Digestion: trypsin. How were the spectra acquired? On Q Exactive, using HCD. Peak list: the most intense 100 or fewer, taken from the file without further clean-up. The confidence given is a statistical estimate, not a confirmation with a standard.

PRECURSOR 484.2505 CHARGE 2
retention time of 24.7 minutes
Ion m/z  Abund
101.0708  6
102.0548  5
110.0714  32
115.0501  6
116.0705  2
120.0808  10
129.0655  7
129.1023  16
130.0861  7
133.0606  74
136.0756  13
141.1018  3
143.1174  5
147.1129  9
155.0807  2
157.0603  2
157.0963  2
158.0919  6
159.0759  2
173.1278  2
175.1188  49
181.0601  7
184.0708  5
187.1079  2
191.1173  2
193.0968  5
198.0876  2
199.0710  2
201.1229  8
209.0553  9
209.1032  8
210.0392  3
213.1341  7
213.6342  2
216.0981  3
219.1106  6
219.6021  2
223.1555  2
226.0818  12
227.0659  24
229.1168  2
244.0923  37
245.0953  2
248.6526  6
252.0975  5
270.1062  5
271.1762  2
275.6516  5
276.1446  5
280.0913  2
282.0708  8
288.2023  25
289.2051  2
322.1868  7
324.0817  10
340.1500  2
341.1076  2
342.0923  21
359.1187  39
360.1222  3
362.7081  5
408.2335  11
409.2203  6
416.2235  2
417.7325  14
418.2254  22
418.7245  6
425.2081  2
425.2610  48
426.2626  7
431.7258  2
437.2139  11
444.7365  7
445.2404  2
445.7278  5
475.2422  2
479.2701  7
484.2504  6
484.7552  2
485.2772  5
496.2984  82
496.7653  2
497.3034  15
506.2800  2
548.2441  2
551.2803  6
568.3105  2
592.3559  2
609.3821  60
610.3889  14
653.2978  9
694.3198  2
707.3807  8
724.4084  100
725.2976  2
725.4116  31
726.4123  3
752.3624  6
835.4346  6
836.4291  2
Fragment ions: 175.1188 (y1); 288.2023 (y2); 425.2610 (y3); 496.2984 (y4); 248.6526 (y4++); 609.3821 (y5); 724.4084 (y6); 362.7081 (y6++); 244.0923 (b2); 359.1187 (b3); 158.0919 (y1-NH3); 271.1762 (y2-NH3); 408.2335 (y3-NH3); 479.2701 (y4-NH3); 592.3559 (y5-NH3); 707.3807 (y6-NH3); 835.4346 (y7-NH3); 417.7325 (y7-H2O++); 418.2254 (y7-NH3++); 226.0818 (b2-H2O); 227.0659 (b2-NH3); 341.1076 (b3-H2O); 342.0923 (b3-NH3); 216.0981 (a2); 475.2422 (p-H2O++); 484.2504 (p++); 201.1229 (internal DL-CO); 209.1032 (internal AH); 229.1168 (internal DL); 322.1868 (internal LAH); 437.2139 (internal DLAH); 101.0708 (Imm-Q); 110.0714 (Imm-H); 245.0953 (b2 isotope); 289.2051 (y2 isotope); 360.1222 (b3 isotope); 418.7245 (y7-NH3++ isotope); 426.2626 (y3 isotope); 484.7552 (p++ isotope); 497.3034 (y4 isotope); 610.3889 (y5 isotope); 725.4116 (y6 isotope); 726.4123 (y6 2nd isotope)
ID: DQDLAHLR
Confidence in the match: 0.99
Modifications: none
Formula: C40H66N14O14
Calculated monoisotopic mass: 966.4883 Da
Precursor error: -1.9 ppm
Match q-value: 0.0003